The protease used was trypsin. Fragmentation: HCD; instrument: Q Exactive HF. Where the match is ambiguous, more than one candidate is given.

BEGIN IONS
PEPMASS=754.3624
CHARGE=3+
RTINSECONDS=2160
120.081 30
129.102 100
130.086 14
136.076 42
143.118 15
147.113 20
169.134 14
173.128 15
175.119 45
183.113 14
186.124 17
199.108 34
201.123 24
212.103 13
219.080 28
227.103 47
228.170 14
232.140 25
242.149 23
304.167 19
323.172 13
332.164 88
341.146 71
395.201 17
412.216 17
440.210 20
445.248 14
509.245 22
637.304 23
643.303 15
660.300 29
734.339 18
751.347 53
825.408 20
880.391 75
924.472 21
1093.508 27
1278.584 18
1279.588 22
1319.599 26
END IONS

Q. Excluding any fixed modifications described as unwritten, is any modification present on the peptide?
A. No modifications to list.

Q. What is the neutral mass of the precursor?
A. M = (m/z − 1.00728) × 3 = 2260.065 Da.

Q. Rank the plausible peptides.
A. GPSVSSQVTVPENVENQNYGR
Estimated confidence: very strong

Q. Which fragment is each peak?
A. 136.08 immonium Y, 175.12 y1, 232.14 y2, 323.17 b4-H2O, 341.15 internal PEN, 395.20 y3, 509.25 y4, 637.30 y5, 643.30 b7, 660.30 y11^2+, 751.35 y6, 825.41 b9-H2O, 880.39 y7, 924.47 b10-H2O, 1093.51 y9, 1319.60 y11

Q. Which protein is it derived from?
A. Low-density lipoprotein receptor-related protein 2 (Lrp2, A2ARV4), residues 4542 to 4562.

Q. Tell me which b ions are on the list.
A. b7.

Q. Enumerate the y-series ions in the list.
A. y1, y2, y3, y4, y5, y6, y7, y9 and y11.